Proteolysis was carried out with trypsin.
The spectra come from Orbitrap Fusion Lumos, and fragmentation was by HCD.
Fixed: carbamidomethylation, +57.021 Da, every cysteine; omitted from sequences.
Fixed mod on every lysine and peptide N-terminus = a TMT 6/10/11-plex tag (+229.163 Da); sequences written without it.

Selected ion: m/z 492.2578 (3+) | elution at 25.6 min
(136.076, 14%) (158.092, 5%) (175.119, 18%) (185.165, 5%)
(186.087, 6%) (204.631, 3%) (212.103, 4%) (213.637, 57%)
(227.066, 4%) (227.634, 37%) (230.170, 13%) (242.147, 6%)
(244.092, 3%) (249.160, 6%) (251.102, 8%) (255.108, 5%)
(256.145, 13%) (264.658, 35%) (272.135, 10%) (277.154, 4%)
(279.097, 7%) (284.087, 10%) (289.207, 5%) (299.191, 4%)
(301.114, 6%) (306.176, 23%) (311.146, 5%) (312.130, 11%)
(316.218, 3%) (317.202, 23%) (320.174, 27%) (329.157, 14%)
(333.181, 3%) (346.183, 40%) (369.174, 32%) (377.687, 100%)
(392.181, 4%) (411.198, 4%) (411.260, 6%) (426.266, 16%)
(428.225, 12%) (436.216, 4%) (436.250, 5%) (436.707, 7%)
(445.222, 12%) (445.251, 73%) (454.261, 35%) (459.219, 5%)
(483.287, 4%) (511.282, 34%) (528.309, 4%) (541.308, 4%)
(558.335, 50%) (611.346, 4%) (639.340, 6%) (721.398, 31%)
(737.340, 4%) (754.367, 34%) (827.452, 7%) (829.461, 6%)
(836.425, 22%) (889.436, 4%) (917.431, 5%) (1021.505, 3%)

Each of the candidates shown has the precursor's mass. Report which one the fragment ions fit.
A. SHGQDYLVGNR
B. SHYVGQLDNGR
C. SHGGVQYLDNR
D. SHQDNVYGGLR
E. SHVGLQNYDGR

A
Count of matched b and y ions: 18 for A, 6 for B, 7 for C, 5 for D and 5 for E.

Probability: 99%
Peak labels: y1 +R (175.12), y3 +GN (346.18), y4 +V (445.25), y5 +L (558.34), y6 +Y (721.40), y7 +D (836.43), y9 +GQ (1021.51), b1 +S (317.20), b2 +H (454.26), b2 2+ (227.63), b3 +G (511.28), b3 2+ (256.15), b4 +Q (639.34), b4 2+ (320.17), b5 +D (754.37), b5 2+ (377.69), b6 +Y (917.43), b6 2+ (459.22), y1-NH3 (158.09), y2-NH3 (272.14), y3-NH3 (329.16), y4-NH3 (428.23), y5-NH3 (541.31), b2-H2O (436.25), b5-NH3 (737.34), b5-NH3 2+ (369.17), a1 (289.21), a2 (426.27), a3 (483.29), a4 (611.35), a6 (889.44), int. GQ (186.09), int. QD (244.09), int. YL-CO (249.16), int. DY-CO (251.10), int. YL (277.15), int. DY (279.10), int. GQD (301.11), int. DYL (392.18), immonium Y (136.08), tag ion (230.17)